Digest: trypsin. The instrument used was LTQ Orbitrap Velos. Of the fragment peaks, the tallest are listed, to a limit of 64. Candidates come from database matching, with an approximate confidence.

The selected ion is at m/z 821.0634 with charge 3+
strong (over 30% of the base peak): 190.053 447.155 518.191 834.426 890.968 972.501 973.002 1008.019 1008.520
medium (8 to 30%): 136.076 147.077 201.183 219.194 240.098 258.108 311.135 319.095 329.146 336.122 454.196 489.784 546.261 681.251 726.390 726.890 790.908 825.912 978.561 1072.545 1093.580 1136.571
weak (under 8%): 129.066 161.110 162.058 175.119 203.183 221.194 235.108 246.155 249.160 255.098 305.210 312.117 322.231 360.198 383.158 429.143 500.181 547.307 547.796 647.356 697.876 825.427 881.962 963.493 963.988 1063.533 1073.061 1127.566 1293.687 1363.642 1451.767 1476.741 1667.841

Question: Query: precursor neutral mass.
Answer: 2460.168 Da, the result of (m/z minus 1.00728) times 3.

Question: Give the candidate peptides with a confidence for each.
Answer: (ac)-M(ox)EQAYISEGTSIDK(itraq8)GENAR (confidence 99%)

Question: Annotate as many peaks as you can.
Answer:
mz,ion
175.119,y1
246.155,y2
360.198,y3
546.261,y5
978.561,y6
489.784,y6²⁺
1093.580,y7
647.356,y9²⁺
697.876,y10²⁺
1451.767,y11
726.390,y11²⁺
790.908,y12²⁺
1667.841,y13
834.426,y13²⁺
890.968,y14²⁺
972.501,y15²⁺
1008.019,y16²⁺
1136.571,y18²⁺
190.053,b1
319.095,b2
447.155,b3
518.191,b4
681.251,b5
825.427,y13-H2O²⁺
825.912,y13-NH3²⁺
881.962,y14-H2O²⁺
963.493,y15-H2O²⁺
963.988,y15-NH3²⁺
1063.533,y17-NH3²⁺
1127.566,y18-H2O²⁺
255.098,b2-CH4SO
383.158,b3-CH4SO
429.143,b3-H2O
500.181,b4-H2O
162.058,a1
235.108,AY internal
240.098,EQ-H2O internal
258.108,EQ internal
311.135,EQA-H2O internal
329.146,EQA internal
136.076,Imm-Y
305.210,whole tag
726.890,y11²⁺ M+1
973.002,y15²⁺ M+1
1008.520,y16²⁺ M+1

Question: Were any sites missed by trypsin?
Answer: Yes: after K14 (1 in all).